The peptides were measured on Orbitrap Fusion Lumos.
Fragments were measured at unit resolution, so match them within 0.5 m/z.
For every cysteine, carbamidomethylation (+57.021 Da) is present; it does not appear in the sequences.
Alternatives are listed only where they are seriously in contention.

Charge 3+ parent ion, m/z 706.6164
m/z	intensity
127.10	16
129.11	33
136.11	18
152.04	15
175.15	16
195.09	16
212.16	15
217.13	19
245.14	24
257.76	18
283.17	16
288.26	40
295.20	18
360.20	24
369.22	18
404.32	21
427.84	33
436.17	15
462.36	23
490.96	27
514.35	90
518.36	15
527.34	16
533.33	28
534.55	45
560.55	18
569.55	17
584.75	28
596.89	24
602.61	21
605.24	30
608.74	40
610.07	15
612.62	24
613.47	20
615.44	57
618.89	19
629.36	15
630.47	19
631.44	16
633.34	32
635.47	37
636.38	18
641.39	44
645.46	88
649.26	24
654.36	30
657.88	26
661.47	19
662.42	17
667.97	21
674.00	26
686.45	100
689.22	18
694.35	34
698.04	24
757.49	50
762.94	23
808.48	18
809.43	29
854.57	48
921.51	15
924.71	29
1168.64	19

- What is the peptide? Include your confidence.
  GNKS(+79.97)PS(+79.97)PPDGS(+79.97)PAATPEIR
Confidence: 99%
Competing matches: none found

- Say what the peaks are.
  175.15 y1, 257.76 y4(2+), 288.26 y2, 369.22 b4-H3PO4, 427.84 y8(2+), 462.36 y9-H3PO4(2+), 490.96 y10-H3PO4(2+), 514.35 y4, 596.89 y12-H3PO4(2+), 615.44 y5, 667.97 b13-H3PO4(2+), 674.00 precursor-H3PO4(3+), 686.45 y6, 694.35 y13(2+), 757.49 y7, 854.57 y8

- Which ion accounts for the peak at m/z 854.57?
  The peak at m/z 854.57 belongs to y8, i.e. the last 8 residues (PAATPEIR), charge 1+.

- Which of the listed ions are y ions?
  y1, y2, y4, y5, y6, y7, y8 and y13.